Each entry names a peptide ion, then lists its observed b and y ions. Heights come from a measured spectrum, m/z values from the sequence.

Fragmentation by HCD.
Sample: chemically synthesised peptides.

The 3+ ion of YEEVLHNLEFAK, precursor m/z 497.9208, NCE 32
(147.113, 58.4) [y1]
(183.113, 11.4) [y3 2+]
(218.150, 43.2) [y2]
(293.113, 53.1) [b2]
(365.218, 41.8) [y3]
(422.156, 13.4) [b3]
(429.727, 100.0) [y7 2+]
(443.209, 2.3) [b7 2+]
(486.269, 72.6) [y8 2+]
(494.261, 26.9) [y4]
(499.751, 3.5) [b8 2+]
(521.224, 3.9) [b4]
(535.803, 27.6) [y9 2+]
(600.325, 57.1) [y10 2+]
(607.345, 32.5) [y5]
(634.308, 1.8) [b5]
(664.846, 62.6) [y11 2+]
(721.388, 82.8) [y6]
(858.447, 85.4) [y7]
(971.531, 40.0) [y8]
(1070.599, 7.5) [y9]
(1127.537, 6.6) [b9]

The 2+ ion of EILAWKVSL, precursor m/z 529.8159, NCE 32
(132.102, 100.0) [y1]
(219.134, 30.4) [y2]
(243.134, 94.7) [b2]
(356.218, 19.3) [b3]
(427.255, 7.6) [b4]
(446.297, 75.3) [y4]
(632.377, 69.4) [y5]
(703.414, 63.1) [y6]
(816.498, 35.2) [y7]
(840.498, 17.5) [b7]

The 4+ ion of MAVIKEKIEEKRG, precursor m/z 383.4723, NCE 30
(203.085, 8.9) [b2]
(232.140, 10.4) [y2]
(245.143, 5.8) [y4 2+]
(302.153, 4.5) [b3]
(305.189, 8.8) [b8 3+]
(309.664, 2.7) [y5 2+]
(330.186, 9.1) [y8 3+]
(360.235, 22.7) [y3]
(366.206, 6.6) [y6 2+]
(372.884, 5.8) [y9 3+]
(410.579, 25.7) [y10 3+]
(430.253, 15.1) [y7 2+]
(443.601, 21.7) [y11 3+]
(467.280, 50.4) [y12 3+]
(485.950, 3.0) [b12 3+]
(489.278, 25.5) [y4]
(494.775, 50.8) [y8 2+]
(558.822, 100.0) [y9 2+]
(615.364, 89.4) [y10 2+]
(618.321, 38.9) [y5]
(664.898, 6.5) [y11 2+]
(731.405, 25.8) [y6]
(859.500, 14.0) [y7]
(988.542, 17.4) [y8]

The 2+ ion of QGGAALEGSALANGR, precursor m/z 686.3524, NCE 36
(175.119, 10.8) [y1]
(186.087, 22.4) [b2]
(232.140, 41.6) [y2]
(243.109, 13.4) [b3]
(314.146, 11.6) [b4]
(346.183, 8.4) [y3]
(385.183, 6.3) [b5]
(417.220, 21.0) [y4]
(498.267, 1.4) [b6]
(530.305, 13.3) [y5]
(601.342, 16.3) [y6]
(688.374, 14.2) [y7]
(745.395, 100.0) [y8]
(874.438, 91.6) [y9]
(987.522, 59.0) [y10]
(1058.559, 35.4) [y11]
(1129.596, 7.8) [y12]
(1186.617, 14.9) [y13]
(1243.639, 8.3) [y14]

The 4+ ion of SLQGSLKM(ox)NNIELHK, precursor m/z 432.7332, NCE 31
(147.113, 48.2) [y1]
(201.123, 64.9) [b2]
(284.172, 51.6) [y2]
(320.195, 6.1) [y5 2+]
(329.182, 7.7) [b3]
(397.256, 42.6) [y3]
(419.232, 4.6) [y10 3+]
(434.238, 6.6) [y7 2+]
(467.250, 8.8) [y12 3+]
(473.235, 6.2) [b5]
(488.250, 4.5) [b9 2+]
(507.755, 8.8) [y8 2+]
(526.298, 100.0) [y4]
(571.803, 16.9) [y9 2+]
(628.345, 8.0) [y10 2+]
(639.382, 34.9) [y5]
(671.861, 6.4) [y11 2+]
(700.372, 15.5) [y12 2+]
(867.468, 5.4) [y7]

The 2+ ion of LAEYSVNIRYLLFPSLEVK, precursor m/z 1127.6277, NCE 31
(147.113, 25.9) [y1]
(185.128, 14.9) [b2]
(246.181, 48.3) [y2]
(314.171, 17.3) [b3]
(375.224, 17.4) [y3]
(477.234, 5.1) [b4]
(488.308, 12.7) [y4]
(523.785, 0.8) [b9 2+]
(564.266, 3.1) [b5]
(575.340, 2.7) [y5]
(605.317, 6.2) [b10 2+]
(661.859, 7.5) [b11 2+]
(663.335, 0.8) [b6]
(672.393, 100.0) [y6]
(718.401, 8.0) [b12 2+]
(777.378, 0.9) [b7]
(791.935, 4.0) [b13 2+]
(796.464, 1.0) [y13 2+]
(819.461, 28.3) [y7]
(840.461, 1.4) [b14 2+]
(845.998, 2.9) [y14 2+]
(932.545, 11.7) [y8]
(971.046, 10.5) [y16 2+]
(1035.567, 2.6) [y17 2+]
(1045.629, 1.2) [y9]
(1046.563, 7.9) [b9]
(1071.086, 2.2) [y18 2+]
(1208.693, 1.5) [y10]
(1209.626, 5.4) [b10]
(1322.710, 13.7) [b11]
(1364.794, 3.8) [y11]
(1435.794, 27.2) [b12]
(1477.878, 1.1) [y12]
(1582.863, 38.5) [b13]
(1591.921, 2.5) [y13]
(1766.948, 0.9) [b15]

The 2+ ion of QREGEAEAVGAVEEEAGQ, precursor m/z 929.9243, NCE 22
(147.076, 12.2) [y1]
(204.098, 12.1) [y2]
(275.135, 17.0) [y3]
(285.167, 6.9) [b2]
(404.178, 14.3) [y4]
(533.220, 15.6) [y5]
(549.762, 20.0) [b11 2+]
(599.297, 13.5) [b12 2+]
(600.274, 7.4) [b5]
(662.263, 23.0) [y6]
(663.818, 22.3) [b13 2+]
(671.311, 15.4) [b6]
(728.339, 32.9) [b14 2+]
(761.331, 10.6) [y7]
(792.860, 68.2) [b15 2+]
(800.353, 29.3) [b7]
(828.379, 49.8) [b16 2+]
(856.890, 32.9) [b17 2+]
(871.390, 38.0) [b8]
(889.390, 26.0) [y9]
(970.459, 100.0) [b9]
(988.458, 10.7) [y10]
(1027.480, 16.0) [b10]
(1059.495, 6.4) [y11]
(1098.517, 45.1) [b11]
(1197.586, 63.3) [b12]
(1326.628, 34.5) [b13]
(1455.671, 29.1) [b14]
(1584.714, 30.1) [b15]
(1655.751, 6.3) [b16]

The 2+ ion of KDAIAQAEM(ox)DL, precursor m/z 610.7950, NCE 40
(132.102, 72.6) [y1]
(244.129, 100.0) [b2]
(247.129, 79.4) [y2]
(314.177, 15.3) [b6 2+]
(315.166, 84.1) [b3]
(394.164, 59.7) [y3]
(428.250, 71.4) [b4]
(499.287, 50.8) [b5]
(627.346, 45.2) [b6]
(698.383, 43.2) [b7]
(827.426, 37.5) [b8]
(1089.488, 7.2) [b10]

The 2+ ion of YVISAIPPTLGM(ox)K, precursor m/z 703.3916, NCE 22
(147.113, 0.4) [y1]
(263.139, 19.7) [b2]
(351.170, 1.0) [y3]
(376.223, 6.9) [b3]
(380.207, 1.3) [y7 2+]
(463.255, 3.7) [b4]
(464.254, 1.0) [y4]
(534.292, 23.4) [b5]
(572.326, 5.5) [y11 2+]
(647.376, 24.9) [b6]
(662.354, 1.6) [y6]
(744.429, 0.6) [b7]
(759.407, 100.0) [y7]
(872.491, 18.8) [y8]
(943.528, 8.1) [y9]
(1030.560, 18.7) [y10]
(1055.614, 0.4) [b10]
(1143.644, 11.4) [y11]
(1259.670, 0.5) [b12]

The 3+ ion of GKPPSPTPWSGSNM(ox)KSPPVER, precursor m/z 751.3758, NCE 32
(175.119, 20.6) [y1]
(186.124, 26.7) [b2]
(283.176, 10.1) [b3]
(299.171, 10.2) [y5 2+]
(304.162, 4.4) [y2]
(406.735, 4.7) [y7 2+]
(467.261, 4.4) [b5]
(480.253, 21.3) [y8 2+]
(500.283, 9.0) [y4]
(537.274, 2.4) [y9 2+]
(597.336, 100.0) [y5]
(609.301, 4.3) [y11 2+]
(652.817, 5.0) [y12 2+]
(665.362, 3.2) [b7]
(684.367, 86.9) [y6]
(794.383, 36.4) [y14 2+]
(812.462, 19.5) [y7]
(844.907, 3.3) [y15 2+]
(893.433, 31.0) [y16 2+]
(936.949, 13.9) [y17 2+]
(959.498, 6.0) [y8]
(985.475, 36.8) [y18 2+]
(1034.002, 31.8) [y19 2+]
(1035.526, 10.8) [b10]
(1092.547, 2.5) [b11]
(1217.594, 3.9) [y11]
(1304.626, 4.2) [y12]
(1587.758, 4.2) [y14]

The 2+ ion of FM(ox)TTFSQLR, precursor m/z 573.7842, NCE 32
(175.119, 15.6) [y1]
(288.203, 5.4) [y2]
(295.111, 22.6) [b2]
(396.159, 3.7) [b3]
(416.262, 3.1) [y3]
(426.732, 1.7) [y7 2+]
(503.294, 16.7) [y4]
(650.362, 27.9) [y5]
(751.410, 31.8) [y6]
(852.457, 100.0) [y7]
(999.493, 3.9) [y8]

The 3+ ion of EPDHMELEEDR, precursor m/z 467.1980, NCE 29
(175.119, 34.6) [y1]
(290.146, 33.3) [y2]
(331.161, 1.5) [y5 2+]
(395.682, 2.3) [y6 2+]
(419.188, 68.5) [y3]
(529.732, 1.4) [y8 2+]
(548.231, 100.0) [y4]
(661.315, 31.7) [y5]
(790.358, 3.4) [y6]
(921.398, 2.4) [y7]

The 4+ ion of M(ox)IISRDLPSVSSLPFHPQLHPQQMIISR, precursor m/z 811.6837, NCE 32
(175.119, 17.4) [y1]
(261.127, 13.4) [b2]
(262.151, 4.5) [y2]
(374.211, 6.0) [b3]
(374.213, 6.0) [y6 2+]
(423.231, 10.7) [b7 2+]
(471.758, 6.2) [b8 2+]
(483.266, 6.9) [y12 3+]
(486.768, 20.5) [y8 2+]
(488.319, 4.1) [y4]
(515.273, 14.0) [b9 2+]
(528.952, 8.9) [y13 3+]
(564.808, 4.6) [b10 2+]
(608.324, 7.6) [b11 2+]
(610.326, 28.6) [y15 3+]
(706.042, 5.8) [y18 3+]
(724.396, 63.7) [y12 2+]
(732.371, 12.4) [b6]
(747.418, 17.0) [y6]
(790.419, 8.2) [b21 3+]
(792.925, 16.4) [y13 2+]
(845.455, 39.9) [b7]
(914.986, 100.0) [y15 2+]
(919.472, 6.3) [b24 3+]
(957.508, 6.7) [y25 3+]
(972.530, 36.5) [y8]
(1011.527, 12.9) [b18 2+]
(1029.540, 12.2) [b9]
(1058.560, 15.4) [y18 2+]
(1109.588, 13.8) [y9]
(1415.756, 8.5) [b13]
(1447.784, 22.0) [y12]

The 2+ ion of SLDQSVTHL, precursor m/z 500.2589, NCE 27
(132.102, 1.6) [y1]
(201.123, 37.4) [b2]
(235.142, 1.5) [y4 2+]
(269.161, 14.8) [y2]
(316.150, 10.8) [b3]
(342.687, 1.8) [y6 2+]
(370.208, 17.3) [y3]
(400.201, 2.5) [y7 2+]
(444.209, 1.8) [b4]
(456.743, 3.4) [y8 2+]
(469.277, 8.0) [y4]
(531.241, 2.7) [b5]
(556.309, 31.1) [y5]
(684.367, 16.1) [y6]
(799.394, 100.0) [y7]